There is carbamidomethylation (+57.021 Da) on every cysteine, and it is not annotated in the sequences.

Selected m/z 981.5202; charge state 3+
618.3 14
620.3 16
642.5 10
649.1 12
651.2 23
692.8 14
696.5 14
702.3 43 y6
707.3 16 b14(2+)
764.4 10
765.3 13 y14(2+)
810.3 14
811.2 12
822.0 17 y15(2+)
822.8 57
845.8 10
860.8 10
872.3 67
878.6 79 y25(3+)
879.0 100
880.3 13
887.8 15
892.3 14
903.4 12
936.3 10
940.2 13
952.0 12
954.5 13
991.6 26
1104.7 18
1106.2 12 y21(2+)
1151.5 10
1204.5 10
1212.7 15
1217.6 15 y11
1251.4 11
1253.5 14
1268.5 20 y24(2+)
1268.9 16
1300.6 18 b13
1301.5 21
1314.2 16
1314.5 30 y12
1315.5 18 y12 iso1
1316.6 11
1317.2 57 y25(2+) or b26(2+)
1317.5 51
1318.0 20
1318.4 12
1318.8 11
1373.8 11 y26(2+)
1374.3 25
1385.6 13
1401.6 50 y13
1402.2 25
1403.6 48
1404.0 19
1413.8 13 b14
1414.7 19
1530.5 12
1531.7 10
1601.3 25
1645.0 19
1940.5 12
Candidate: VPIPPEVGSEPVVIKSPSDITVMSSSYK (confidence 0.90)
PTMs: none; Chemical formula: C132H216N30O43S; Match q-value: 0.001; Protein: PRIT domain-containing protein (A0AAU7BBB6); Location: 1002-1029; Residues the ladder does not order: V1-P2, P5-V7, G8-V13, S18-V22, M23-K28

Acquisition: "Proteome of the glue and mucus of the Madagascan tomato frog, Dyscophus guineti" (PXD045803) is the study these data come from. organism=Dyscophus guineti. Experimental condition: time: adult. Digestion protease: trypsin. Instrument | Q Exactive. MS2 resolution: low (0.5 m/z tolerance).